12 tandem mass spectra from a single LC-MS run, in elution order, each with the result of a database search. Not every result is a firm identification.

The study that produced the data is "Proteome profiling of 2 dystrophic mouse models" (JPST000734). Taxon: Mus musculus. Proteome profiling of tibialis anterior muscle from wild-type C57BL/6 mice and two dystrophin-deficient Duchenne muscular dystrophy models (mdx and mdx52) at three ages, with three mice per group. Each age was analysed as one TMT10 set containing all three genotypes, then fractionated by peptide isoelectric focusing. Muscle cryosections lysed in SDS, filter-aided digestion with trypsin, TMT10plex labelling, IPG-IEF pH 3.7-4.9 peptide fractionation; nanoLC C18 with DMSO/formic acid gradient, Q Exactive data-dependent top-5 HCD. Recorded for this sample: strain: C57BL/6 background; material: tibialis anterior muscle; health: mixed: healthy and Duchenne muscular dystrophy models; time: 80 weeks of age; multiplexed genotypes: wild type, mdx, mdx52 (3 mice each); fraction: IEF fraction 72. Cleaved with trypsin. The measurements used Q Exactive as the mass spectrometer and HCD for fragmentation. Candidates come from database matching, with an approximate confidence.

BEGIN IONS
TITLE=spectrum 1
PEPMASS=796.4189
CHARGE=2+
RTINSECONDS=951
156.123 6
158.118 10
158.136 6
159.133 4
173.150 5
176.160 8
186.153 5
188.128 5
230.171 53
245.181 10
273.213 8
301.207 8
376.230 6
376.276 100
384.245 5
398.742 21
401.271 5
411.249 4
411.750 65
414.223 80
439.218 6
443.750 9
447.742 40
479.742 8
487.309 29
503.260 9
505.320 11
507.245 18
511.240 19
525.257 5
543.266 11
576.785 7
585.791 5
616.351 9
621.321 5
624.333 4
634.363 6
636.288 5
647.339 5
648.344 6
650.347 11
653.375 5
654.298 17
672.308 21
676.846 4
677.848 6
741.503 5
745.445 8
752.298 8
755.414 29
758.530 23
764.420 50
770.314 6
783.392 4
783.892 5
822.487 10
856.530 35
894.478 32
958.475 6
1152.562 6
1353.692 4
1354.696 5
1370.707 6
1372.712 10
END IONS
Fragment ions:
  376.28 y1 +K(tmt)
  505.32 y2 +E
  634.36 y3 +E
  301.21 b1 +(tmt)-A
  958.48 b4 +M(ox)K(tmt)D(ca)
  479.74 b4(2+)
  487.31 y2-18
  616.35 y3-18
  770.31 y4-17
  384.25 b2-64
  741.50 b3-64
  894.48 b4-64
  1152.56 b6-64
  273.21 a1
  764.42 prec-64(2+)
  230.17 cleaved tag
Best hit: (tmt)-AM(ox)K(tmt)DEEK(tmt) with a calcium ion in place of two protons (+37.947 Da); the site is not settled [0.90]

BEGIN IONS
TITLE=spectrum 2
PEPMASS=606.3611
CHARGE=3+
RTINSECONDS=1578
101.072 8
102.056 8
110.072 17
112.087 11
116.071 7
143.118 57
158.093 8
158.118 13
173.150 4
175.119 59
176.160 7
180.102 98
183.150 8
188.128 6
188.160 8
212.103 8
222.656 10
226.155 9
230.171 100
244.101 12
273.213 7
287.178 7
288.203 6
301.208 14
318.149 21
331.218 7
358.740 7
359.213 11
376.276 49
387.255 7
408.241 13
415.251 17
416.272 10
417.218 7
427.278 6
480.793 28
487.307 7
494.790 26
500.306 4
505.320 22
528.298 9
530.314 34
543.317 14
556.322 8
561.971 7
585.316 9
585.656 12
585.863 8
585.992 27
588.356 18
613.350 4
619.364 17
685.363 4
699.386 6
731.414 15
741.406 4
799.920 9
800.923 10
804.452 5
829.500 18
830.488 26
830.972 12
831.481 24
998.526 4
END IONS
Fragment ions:
  376.28 y1 +K(tmt)
  505.32 y2 +E
  619.36 y3 +N
  829.50 y5 +PL
  415.25 y5(2+)
  359.21 b1 +(tmt)-E
  358.74 b2(2+) +K(tmt)
  494.79 b4(2+) +E(me)E
  543.32 b5(2+) +P
  487.31 y2-18
  331.22 a1
  102.06 immonium E
  230.17 cleaved tag
Best hit: (tmt)-EK(tmt)E(me)EPLNEK(tmt) [0.45] or (tmt)-EK(tmt)EE(me)PLNEK(tmt) [0.45]
The peaks do not settle the modification site.
Protein: Mitochondrial inner membrane m-AAA protease component AFG3L2 (Afg3l2, Q8JZQ2)

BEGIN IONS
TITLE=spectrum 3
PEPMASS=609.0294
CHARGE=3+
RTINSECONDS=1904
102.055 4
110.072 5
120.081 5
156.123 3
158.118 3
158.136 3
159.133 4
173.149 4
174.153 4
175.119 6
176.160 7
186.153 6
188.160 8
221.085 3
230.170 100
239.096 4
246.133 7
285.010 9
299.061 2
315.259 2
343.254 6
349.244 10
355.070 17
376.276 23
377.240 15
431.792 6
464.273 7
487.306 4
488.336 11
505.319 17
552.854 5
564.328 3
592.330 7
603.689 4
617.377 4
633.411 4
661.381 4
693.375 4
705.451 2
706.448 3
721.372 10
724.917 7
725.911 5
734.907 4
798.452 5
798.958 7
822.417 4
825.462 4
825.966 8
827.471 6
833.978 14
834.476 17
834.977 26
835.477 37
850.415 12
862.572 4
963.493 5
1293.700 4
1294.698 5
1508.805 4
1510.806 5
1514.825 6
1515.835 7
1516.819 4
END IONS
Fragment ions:
  376.28 y1 +K(tmt)
  505.32 y2 +E
  862.57 y3 +K(tmt)
  431.79 y3(2+)
  488.34 y4(2+) +L
  552.85 y5(2+) +E
  617.38 y6(2+) +E
  592.33 b3 +K(tmt)SM(ox)
  721.37 b4 +E
  850.42 b5 +E
  963.49 b6 +L
  487.31 y2-18
  564.33 a3
  693.38 a4
  822.42 a5
  102.06 immonium E
  230.17 cleaved tag
Best hit: K(tmt)SM(ox)EELK(tmt)EK(tmt) [0.60] or (tmt)-KSM(ox)EELK(tmt)EK(tmt) [0.25]
The peaks do not settle the modification site.
Protein: Pericentrin (Pcnt, P48725)

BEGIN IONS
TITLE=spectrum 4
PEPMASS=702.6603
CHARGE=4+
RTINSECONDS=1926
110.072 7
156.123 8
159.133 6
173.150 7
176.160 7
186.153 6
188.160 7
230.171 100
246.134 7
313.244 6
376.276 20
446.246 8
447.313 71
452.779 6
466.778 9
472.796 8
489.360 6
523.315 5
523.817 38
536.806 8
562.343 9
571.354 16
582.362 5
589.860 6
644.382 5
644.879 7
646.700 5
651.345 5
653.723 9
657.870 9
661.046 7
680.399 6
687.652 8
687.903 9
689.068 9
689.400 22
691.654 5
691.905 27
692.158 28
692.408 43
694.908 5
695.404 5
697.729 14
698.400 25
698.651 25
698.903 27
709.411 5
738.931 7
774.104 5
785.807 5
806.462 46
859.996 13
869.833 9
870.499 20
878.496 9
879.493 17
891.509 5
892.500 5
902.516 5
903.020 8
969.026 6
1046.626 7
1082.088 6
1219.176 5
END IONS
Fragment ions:
  376.28 y1 +K(tmt)
  447.31 y2 +A
  562.34 y3 +D
  709.41 y4 +F
  806.46 y5 +P
  582.36 y6(2+) +K(tmt)
  738.93 y9(2+) +AQN
  860.00 y11(2+) +IE
  446.25 b2 +(tmt)-SE
  466.78 b4(2+) +K(tmt)E
  694.91 y8-17(2+)
  536.81 b5-17(2+)
  657.87 b7-17(2+)
  698.40 prec-17(4+)
  230.17 cleaved tag
  695.40 y8-17(2+) 13C
  698.65 prec-17(4+) 13C
  698.90 prec-17(4+) 13C2
Best hit: (tmt)-SEK(tmt)ER(cit)IEAQNK(tmt)PFDAK(tmt) [0.40] or (tmt)-SEK(tmt)ERIEAQNK(tmt)PFDAK(tmt) via the M+1 peak [0.25] or (tmt)-SEK(tmt)ERIEAQN(deam)K(tmt)PFDAK(tmt) [0.15]

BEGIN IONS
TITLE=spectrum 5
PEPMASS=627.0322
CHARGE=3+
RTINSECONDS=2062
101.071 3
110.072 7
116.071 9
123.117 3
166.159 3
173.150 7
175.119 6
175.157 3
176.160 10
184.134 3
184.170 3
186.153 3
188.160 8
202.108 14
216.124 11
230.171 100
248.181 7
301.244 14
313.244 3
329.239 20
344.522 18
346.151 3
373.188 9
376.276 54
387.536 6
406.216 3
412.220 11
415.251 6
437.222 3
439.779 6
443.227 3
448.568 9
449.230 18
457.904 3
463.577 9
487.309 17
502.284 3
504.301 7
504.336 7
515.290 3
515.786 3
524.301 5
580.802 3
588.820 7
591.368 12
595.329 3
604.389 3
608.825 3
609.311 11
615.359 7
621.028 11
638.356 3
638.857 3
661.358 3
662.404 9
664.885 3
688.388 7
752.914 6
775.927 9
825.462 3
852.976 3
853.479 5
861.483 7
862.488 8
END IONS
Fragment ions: none made
Best hit: no peptide assigned

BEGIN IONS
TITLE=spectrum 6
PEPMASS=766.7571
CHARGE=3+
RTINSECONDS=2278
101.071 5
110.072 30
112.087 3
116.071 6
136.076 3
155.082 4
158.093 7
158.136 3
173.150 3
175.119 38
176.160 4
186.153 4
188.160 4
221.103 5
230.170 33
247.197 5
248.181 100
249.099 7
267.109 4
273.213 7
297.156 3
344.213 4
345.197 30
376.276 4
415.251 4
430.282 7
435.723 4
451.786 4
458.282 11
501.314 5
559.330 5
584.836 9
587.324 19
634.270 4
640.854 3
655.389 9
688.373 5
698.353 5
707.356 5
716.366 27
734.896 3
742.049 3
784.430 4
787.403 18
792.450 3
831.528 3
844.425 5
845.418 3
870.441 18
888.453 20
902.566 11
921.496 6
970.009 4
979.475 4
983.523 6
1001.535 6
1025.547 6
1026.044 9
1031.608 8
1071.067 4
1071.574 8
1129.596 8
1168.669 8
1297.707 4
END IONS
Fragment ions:
  175.12 y1 +R
  430.28 y4 +AAL
  501.31 y5 +A
  458.28 b2 +(tmt)-EV
  970.01 b16(2+)
  158.09 y1-17
  112.09 immonium R-17
  230.17 cleaved tag
Best hit: (tmt)-EVLLSAC(cam)DPEVPTRAAALR via the M+1 peak [0.50] or (tmt)-DLYQQEK(tmt)ARM(ox)GSAGLR via the M+1 peak [0.10]
The evidence is split between these peptides.

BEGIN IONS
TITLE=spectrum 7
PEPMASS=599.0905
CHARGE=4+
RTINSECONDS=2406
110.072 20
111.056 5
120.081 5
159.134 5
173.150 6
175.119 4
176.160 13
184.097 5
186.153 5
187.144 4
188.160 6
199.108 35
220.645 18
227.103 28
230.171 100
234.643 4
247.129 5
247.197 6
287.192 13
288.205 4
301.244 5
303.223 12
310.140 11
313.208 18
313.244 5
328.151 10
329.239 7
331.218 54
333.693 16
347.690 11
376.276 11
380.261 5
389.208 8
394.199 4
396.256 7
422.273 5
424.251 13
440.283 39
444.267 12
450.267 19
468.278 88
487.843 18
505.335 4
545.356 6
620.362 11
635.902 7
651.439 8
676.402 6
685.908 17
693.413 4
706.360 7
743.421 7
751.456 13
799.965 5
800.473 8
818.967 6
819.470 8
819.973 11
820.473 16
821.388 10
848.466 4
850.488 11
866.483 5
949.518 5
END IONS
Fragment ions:
  376.28 y1 +K(tmt)
  751.46 y3 +K(succ)F
  866.48 y4 +D
  685.91 y6(2+) +K(tmt)F
  743.42 y7(2+) +D
  799.97 y8(2+) +L
  850.49 y9(2+) +T
  331.22 b1 +(tmt)-T
  468.28 b2 +H
  234.64 b2(2+)
  347.69 b4(2+) +PE
  505.34 y2-18
  848.47 y4-18
  450.27 b2-18
  389.21 b5-18(2+)
  303.22 a1
  440.28 a2
  310.14 int PET-18
  328.15 int PET
  620.36 int DK(tmt)F
  110.07 immonium H
  120.08 immonium F
  230.17 cleaved tag
  800.47 y8(2+) 13C
Best hit: (tmt)-THPETLDK(tmt)FDK(succ)FK(tmt) [0.90]
Calculated monoisotopic mass: 2392.3247 Da
Protein: Myoglobin (Mb, P04247)
Residues whose order the peaks leave open: P3-E4, K8-F9, K11-F12

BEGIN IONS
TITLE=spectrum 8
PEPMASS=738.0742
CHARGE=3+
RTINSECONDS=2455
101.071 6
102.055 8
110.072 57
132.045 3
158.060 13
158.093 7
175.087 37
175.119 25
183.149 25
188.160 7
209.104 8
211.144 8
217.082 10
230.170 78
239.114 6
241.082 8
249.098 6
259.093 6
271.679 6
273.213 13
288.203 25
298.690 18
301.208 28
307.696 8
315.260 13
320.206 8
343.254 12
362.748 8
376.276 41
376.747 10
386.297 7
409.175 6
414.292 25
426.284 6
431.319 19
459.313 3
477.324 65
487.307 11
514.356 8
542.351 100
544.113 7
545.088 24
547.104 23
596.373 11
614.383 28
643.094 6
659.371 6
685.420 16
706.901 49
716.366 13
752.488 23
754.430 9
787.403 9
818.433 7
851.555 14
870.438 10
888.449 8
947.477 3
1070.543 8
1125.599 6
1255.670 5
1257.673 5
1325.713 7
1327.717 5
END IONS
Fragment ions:
  376.28 y1 +K(tmt)
  477.32 y2 +T
  614.38 y3 +H
  307.70 y3(2+)
  685.42 y4 +A
  787.40 y11(2+)
  301.21 b1 +(tmt)-A
  414.29 b2 +L
  542.35 b3 +Q
  752.49 b5 +PI
  851.56 b6 +V
  1325.71 b10
  459.31 y2-18
  596.37 y3-18
  298.69 y3-18(2+)
  273.21 a1
  386.30 a2
  514.36 a3
  183.15 int PI-28
  209.10 int AH
  211.14 int PI
  217.08 int SE
  239.11 int HT
  241.08 int EE-18
  259.09 int EE
  101.07 immonium Q
  102.06 immonium E
  110.07 immonium H
  230.17 cleaved tag
Best hit: (tmt)-ALQPIVSEEEW(ox)AHTK(tmt) [0.90]
Calculated monoisotopic mass: 2211.1941 Da
Protein: Carnitine O-acetyltransferase (Crat, P47934)
Residues whose order the peaks leave open: S7-E10

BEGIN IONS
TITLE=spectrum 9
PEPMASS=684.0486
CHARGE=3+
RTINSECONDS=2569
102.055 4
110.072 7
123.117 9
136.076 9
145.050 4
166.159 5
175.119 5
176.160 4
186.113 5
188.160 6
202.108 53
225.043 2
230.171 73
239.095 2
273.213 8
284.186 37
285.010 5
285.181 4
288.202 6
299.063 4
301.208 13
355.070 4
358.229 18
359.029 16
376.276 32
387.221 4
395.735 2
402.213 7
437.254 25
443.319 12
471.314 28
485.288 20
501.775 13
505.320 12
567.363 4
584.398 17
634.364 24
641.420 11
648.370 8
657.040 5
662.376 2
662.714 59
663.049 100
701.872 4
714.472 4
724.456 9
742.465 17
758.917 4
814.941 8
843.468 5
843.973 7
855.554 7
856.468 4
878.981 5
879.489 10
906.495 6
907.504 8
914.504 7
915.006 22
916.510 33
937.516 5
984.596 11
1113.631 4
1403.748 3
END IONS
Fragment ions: none made
Best hit: unassigned

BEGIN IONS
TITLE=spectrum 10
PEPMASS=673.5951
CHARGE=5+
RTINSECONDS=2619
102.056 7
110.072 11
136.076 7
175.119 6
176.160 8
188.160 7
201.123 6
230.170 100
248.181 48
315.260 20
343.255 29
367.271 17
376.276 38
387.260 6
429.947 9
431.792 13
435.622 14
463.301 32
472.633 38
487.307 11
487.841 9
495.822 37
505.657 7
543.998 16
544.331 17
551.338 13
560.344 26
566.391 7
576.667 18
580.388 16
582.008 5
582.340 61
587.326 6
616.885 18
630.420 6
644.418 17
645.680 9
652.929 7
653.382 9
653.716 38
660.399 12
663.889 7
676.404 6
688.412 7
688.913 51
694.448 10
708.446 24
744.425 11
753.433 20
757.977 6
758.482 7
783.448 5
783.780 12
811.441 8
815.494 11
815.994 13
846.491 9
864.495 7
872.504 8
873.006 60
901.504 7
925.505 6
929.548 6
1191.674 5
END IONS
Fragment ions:
  376.28 y1 +K(tmt)
  367.27 y2(2+) +K(tmt)
  431.79 y3(2+) +E
  495.82 y4(2+) +Q
  560.34 y5(2+) +E
  616.89 y6(2+) +L
  660.40 y7(2+) +S
  688.91 y8(2+) +G
  753.43 y9(2+) +E
  343.26 b1 +(tmt)-I
  487.31 y4-17(2+)
  551.34 y5-18(2+)
  744.43 y9-18(2+)
  315.26 a1
  102.06 immonium E
  230.17 cleaved tag
Best hit: (tmt)-INVK(tmt)LEQQTDDLEGSLEQEK(tmt)K(tmt) via the M+3 peak [0.85]
Calculated monoisotopic mass: 3359.8959 Da
Protein: Myosin, heavy polypeptide 13, skeletal muscle (Myh13, B1AR69)
Residues whose order the peaks leave open: N2-L12

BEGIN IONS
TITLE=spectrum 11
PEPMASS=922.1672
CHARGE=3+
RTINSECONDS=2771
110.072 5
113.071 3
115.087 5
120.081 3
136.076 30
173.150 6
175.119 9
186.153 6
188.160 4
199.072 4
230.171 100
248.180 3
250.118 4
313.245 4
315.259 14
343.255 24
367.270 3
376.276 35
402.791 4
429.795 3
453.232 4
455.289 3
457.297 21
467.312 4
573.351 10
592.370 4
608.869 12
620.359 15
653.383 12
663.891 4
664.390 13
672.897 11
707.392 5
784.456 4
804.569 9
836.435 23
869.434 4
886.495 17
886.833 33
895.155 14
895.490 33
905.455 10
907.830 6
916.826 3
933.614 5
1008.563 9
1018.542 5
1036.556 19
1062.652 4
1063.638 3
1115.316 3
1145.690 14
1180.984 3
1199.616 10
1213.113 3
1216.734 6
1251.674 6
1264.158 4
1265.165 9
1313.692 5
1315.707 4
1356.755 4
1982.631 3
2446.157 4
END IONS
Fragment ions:
  376.28 y1 +K(tmt)
  367.27 y2(2+) +K(tmt)
  804.57 y3 +A
  402.79 y3(2+)
  933.61 y4 +E
  467.31 y4(2+)
  1062.65 y5 +E
  343.26 b1 +(tmt)-I
  457.30 b2 +N
  620.36 b3 +Y
  707.39 b4 +S
  836.44 b5 +E
  1036.56 b7 +SL
  1199.62 b8 +Y
  1145.69 y6-64
  1216.73 y7-64
  905.46 b6-18
  1018.54 b7-18
  315.26 a1
  592.37 a3
  1008.56 a7
  136.08 immonium Y
  230.17 cleaved tag
Best hit: (tmt)-INYSESLYRQ(deam)AM(ox)EEAK(tmt)K(tmt) [0.80] or (tmt)-INYSESLYRQAM(ox)EEAK(tmt)K(tmt) via the M+1 peak [0.10]
The extra dalton could be deamidation or an isotope peak.
Protein: Nebulin (Neb, A0A571BF58)

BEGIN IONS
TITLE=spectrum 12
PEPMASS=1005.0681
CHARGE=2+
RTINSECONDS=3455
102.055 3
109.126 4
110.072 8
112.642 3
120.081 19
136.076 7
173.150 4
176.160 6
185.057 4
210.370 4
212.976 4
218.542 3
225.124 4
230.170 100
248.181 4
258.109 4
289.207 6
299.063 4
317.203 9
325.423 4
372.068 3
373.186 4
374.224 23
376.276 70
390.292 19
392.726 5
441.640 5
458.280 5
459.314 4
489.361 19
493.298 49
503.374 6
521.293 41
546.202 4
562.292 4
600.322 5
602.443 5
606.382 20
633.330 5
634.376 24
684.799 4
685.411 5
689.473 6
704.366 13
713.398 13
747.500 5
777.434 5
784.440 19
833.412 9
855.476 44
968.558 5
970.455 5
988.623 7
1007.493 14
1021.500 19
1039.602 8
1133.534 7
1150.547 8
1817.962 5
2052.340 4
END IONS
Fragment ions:
  376.28 y1 +K(tmt)
  489.36 y2 +L
  602.44 y3 +I
  689.47 y4 +S
  988.62 y7 +ELG
  317.20 b1 +(tmt)-S
  374.22 b2 +G
  521.29 b3 +F
  634.38 b4 +I
  777.43 b5 +E(me)
  1021.50 b7 +ED
  1150.55 b8 +E
  289.21 a1
  493.30 a3
  606.38 a4
  102.06 immonium E
  120.08 immonium F
  230.17 cleaved tag
Best hit: (tmt)-SGFIE(me)EDELGSILK(tmt) [0.85]
Calculated monoisotopic mass: 2008.1134 Da
Protein: Parvalbumin alpha (Pvalb, P32848)
Residues whose order the peaks leave open: E6-D7, L9-G10